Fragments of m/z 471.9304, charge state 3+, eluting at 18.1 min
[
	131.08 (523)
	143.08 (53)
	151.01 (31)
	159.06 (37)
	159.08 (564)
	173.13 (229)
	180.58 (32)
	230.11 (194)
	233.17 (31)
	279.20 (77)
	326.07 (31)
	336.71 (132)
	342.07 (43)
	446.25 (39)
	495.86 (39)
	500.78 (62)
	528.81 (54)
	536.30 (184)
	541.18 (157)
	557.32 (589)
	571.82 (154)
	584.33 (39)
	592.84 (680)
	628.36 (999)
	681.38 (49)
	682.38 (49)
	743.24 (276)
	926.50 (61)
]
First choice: SAAAGIGVDDLRRL (fairly high)
Modified residues: none
Formula: C59H104N20O20
Calculated monoisotopic mass: 1412.7736 Da
Mass error: -3.0 ppm
Cleavages seen: 6 of 13
Source protein: Mothers against decapentaplegic homolog 4 (Smad4, P97471)
Protein positions: 484-497
Species: Mus musculus
Neutral mass: 1412.769 Da
Order not fixed by the main ion series: S1-A2, I6-D9, L11-L14
Ions assigned:
- y12++, 628.36
- y11++, 592.84
- y10++, 557.32
- b2, 159.08
- a2, 131.08
- b3, 230.11
- y5++, 336.71
- y4++, 279.20
- y8-NH3, 926.50
- y9++, 528.81
- internal AA, 143.08
- y11-NH3++, 584.33

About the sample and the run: Sampled organism(s): Mus musculus. Sample conditions: strain: HEK293T (expression host); material: purified recombinant ADAMTSL2-Myc-6xHis protein. Peptides were produced with chymotrypsin as the protease. These are HCD spectra acquired on Q Exactive.